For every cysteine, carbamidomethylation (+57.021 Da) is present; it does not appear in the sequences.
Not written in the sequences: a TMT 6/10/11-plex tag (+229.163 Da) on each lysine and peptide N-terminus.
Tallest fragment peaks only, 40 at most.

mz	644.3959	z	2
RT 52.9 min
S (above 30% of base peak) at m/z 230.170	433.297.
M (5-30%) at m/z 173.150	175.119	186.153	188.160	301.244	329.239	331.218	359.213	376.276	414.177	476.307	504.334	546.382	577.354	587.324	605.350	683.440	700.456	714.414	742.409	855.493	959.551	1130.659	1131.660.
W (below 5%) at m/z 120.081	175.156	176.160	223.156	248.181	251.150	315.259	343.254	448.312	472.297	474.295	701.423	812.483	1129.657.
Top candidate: VFEHIGK
P(correct): 0.99
Calculated monoisotopic mass: 1286.7753 Da
Error: +1.5 ppm
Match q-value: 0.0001
Identified fragments:
120.081,immonium F
223.156,internal HI-CO
230.170,tag ion
251.150,internal HI
301.244,a1
329.239,b1
376.276,y1
414.177,internal FEH
433.297,y2
448.312,a2
476.307,b2
546.382,y3
577.354,a3
605.350,b3
683.440,y4
714.414,a4
742.409,b4
812.483,y5
855.493,b5
959.551,y6

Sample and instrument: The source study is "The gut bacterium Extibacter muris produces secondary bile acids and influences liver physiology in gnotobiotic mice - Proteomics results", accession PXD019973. Taxonomy: Mus musculus. Sample details: material: liver. The peptides come from proteins digested with trypsin. The spectra were recorded on Q Exactive HF.